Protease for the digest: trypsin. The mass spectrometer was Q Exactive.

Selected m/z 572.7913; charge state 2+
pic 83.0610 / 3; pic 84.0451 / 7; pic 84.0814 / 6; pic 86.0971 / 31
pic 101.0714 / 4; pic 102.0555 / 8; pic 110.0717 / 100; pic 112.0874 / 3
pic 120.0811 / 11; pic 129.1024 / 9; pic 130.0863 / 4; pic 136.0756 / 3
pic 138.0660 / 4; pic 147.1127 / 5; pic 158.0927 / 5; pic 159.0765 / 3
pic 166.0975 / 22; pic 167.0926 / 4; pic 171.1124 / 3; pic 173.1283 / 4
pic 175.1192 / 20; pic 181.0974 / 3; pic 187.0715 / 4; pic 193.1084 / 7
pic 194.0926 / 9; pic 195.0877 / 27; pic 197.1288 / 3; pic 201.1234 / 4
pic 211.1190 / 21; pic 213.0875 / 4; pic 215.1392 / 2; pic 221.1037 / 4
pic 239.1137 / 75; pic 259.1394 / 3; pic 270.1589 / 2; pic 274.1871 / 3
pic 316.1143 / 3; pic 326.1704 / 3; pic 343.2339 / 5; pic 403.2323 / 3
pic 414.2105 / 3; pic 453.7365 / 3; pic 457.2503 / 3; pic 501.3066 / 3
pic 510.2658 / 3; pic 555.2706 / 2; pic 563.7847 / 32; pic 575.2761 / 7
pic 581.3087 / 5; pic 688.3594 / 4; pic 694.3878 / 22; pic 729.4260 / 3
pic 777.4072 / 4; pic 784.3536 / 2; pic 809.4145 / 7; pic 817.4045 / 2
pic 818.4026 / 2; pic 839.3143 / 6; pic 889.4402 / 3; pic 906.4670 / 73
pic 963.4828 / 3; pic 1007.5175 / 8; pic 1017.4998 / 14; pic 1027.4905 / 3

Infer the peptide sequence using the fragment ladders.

A precursor at m/z 572.7913 with charge 2+ means a neutral mass of 1143.568 Da.

From a start of water plus a proton (19.018), the y ions read from the C-terminal end:
y1 175.1192: +156.1014 = R
y ion 510.2658: +335.1466 = an unassigned stretch
y ion 581.3087: +71.0429 = A
y ion 694.3878: +113.0791 = L/I
y ion 809.4145: +115.0267 = D
y ion 906.4670: +97.0525 = P
y ion 1007.5175: +101.0505 = T
MH+ exceeds the last y ion by 137.06, corresponding to H

Partial sequence: HTPDLA[335.1466]R. Each L may be isoleucine.

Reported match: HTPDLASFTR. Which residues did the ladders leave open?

- SFT: calculated 335.148, observed 335.1466
Whole peptide: calculated 1143.567 Da, measured 1143.568.

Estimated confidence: near certain, 99%
Matched peaks: 86.10 is immonium L/I; 110.07 is immonium H; 112.09 is immonium R-NH3; 120.08 is immonium F; 158.09 is y1-NH3; 159.08 is internal AS; 175.12 is y1; 211.12 is a2; 213.09 is internal PD; 221.10 is b2-H2O; 239.11 is b2; 259.14 is y2-NH3; 326.17 is internal PDL; 453.74 is y8(2+); 510.27 is y4; 563.78 is prec-H2O(2+); 581.31 is y5; 694.39 is y6; 809.41 is y7; 889.44 is y8-NH3; 906.47 is y8; 1007.52 is y9